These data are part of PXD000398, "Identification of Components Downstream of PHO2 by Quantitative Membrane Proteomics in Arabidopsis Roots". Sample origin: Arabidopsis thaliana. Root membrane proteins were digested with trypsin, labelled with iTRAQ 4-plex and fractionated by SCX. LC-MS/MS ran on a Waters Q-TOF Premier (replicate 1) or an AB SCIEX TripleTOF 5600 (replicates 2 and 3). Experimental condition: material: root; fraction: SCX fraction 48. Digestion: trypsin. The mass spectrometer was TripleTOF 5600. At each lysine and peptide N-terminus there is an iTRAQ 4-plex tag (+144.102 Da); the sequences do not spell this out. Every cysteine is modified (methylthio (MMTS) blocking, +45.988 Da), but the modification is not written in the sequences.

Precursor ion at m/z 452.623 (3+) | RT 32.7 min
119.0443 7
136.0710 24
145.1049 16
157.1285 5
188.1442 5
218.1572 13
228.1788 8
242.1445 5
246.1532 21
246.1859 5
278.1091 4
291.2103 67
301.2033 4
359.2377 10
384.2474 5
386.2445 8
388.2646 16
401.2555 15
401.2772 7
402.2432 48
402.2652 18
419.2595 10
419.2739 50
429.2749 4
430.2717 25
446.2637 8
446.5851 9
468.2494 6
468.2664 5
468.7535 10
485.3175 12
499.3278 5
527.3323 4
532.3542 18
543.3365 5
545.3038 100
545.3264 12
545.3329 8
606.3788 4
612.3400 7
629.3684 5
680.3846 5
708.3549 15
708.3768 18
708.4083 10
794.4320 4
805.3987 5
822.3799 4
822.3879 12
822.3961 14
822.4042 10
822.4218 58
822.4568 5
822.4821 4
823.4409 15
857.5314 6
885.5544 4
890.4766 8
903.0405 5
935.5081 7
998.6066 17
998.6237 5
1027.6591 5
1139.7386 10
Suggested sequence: ALGLALERPK - probable
Theoretical neutral mass: 1354.8540 Da | Intensity explained: 13% | Backbone bonds with an ion: 4 of 9 | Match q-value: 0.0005 | Measured neutral mass: 1354.847 Da | Stretches of unproven order: A1-G3, A5-R8
Assigned peaks: 291.21 is y1 | 388.26 is y2 | 386.24 is b3 | 857.53 is y6 | 499.33 is b4 | 527.33 is y3-NH3 | 429.27 is y6++